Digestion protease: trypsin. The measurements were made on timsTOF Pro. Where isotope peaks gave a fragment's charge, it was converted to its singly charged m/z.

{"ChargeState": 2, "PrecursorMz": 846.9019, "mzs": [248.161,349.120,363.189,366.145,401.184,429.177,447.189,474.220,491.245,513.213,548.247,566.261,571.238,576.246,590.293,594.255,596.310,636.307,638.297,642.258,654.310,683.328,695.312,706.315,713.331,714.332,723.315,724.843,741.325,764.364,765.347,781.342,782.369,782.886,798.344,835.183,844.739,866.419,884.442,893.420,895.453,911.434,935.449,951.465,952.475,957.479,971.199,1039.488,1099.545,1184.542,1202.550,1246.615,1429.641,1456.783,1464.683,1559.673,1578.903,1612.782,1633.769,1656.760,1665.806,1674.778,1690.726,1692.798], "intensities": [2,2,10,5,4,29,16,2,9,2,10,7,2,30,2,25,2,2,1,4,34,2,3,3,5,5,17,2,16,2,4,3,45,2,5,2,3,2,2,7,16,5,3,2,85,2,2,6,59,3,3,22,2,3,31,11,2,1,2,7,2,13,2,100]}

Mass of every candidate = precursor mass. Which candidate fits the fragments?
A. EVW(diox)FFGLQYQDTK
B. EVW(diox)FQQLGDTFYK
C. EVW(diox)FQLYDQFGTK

Answer: A
Matched b and y ions: 17 for A, 6 for B and 7 for C.

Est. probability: 0.90
Marked peaks:
248.161	y2 +TK
363.189	y3 +D
491.245	y4 +Q
654.310	y5 +Y
782.369	y6 +Q
895.453	y7 +L
952.475	y8 +G
1099.545	y9 +F
1246.615	y10 +F
1464.683	y11 +W(diox)
447.189	b3 +EVW(diox)
594.255	b4 +F
741.325	b5 +F
798.344	b6 +G
911.434	b7 +L
1039.488	b8 +Q
1202.550	b9 +Y
474.220	y4-NH3
764.364	y6-H2O
765.347	y6-NH3
935.449	y8-NH3
429.177	b3-H2O
576.246	b4-H2O
723.315	b5-H2O
893.420	b7-H2O
1184.542	b9-H2O
566.261	a4
713.331	a5
1692.798	prec
366.145	int W(diox)F
513.213	int W(diox)FF